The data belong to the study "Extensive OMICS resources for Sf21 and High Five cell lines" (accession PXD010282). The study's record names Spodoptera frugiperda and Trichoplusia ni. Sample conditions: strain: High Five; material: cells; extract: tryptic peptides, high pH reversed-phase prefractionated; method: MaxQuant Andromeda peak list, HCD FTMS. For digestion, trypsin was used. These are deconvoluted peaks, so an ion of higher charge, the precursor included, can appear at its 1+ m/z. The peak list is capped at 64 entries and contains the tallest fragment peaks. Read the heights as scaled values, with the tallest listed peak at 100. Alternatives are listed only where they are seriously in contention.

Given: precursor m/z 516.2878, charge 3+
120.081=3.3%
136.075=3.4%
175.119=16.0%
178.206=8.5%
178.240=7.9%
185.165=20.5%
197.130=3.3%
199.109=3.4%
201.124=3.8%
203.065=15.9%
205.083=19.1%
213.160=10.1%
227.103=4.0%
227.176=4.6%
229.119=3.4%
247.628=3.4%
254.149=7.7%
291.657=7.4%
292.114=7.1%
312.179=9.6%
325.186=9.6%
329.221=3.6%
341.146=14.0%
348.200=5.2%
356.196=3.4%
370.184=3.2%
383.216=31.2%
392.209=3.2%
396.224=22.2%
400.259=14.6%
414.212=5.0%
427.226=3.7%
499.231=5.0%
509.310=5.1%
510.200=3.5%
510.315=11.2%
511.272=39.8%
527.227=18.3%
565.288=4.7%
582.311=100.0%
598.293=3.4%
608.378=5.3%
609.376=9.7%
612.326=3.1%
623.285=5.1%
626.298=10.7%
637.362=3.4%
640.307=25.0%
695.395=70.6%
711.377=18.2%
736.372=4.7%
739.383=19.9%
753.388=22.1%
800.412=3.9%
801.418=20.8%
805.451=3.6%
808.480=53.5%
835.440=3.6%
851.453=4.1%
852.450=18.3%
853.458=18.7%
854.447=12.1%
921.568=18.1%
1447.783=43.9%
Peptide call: VPENWLLLAQAHR
Estimated probability: 99%
Mods: none
Calculated monoisotopic mass: 1545.8416 Da
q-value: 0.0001
Neutral mass: 1545.842 Da
Stretches of unproven order: E3-W5
Matched peaks:
| m/z | ion |
|---|---|
| 582.311 | y5 |
| 695.395 | y6 |
| 808.480 | y7 |
| 1447.783 | y12 |
| 511.272 | y4 |
| 383.216 | y3 |
| 640.307 | int. PENWL |
| 396.224 | y7-17^2+ |
| 739.383 | b6 |
| 853.458 | b7 isotope |
| 527.227 | int. PENW |
| 852.450 | b7 |
| 921.568 | y8 |
| 175.119 | y1 |
| 341.146 | int. PEN |
| 626.298 | b5 |
| 312.179 | y2 |
| 291.657 | y5^2+ |
| 348.200 | y6^2+ |
| 414.212 | int. NWL |
| 565.288 | y5-17 |
| 227.176 | int. LL |
| 227.103 | int. PE |
| 835.440 | b7-17 |
| 199.109 | int. PE-28 |
| 247.628 | y4-17^2+ |
| 197.130 | b2 |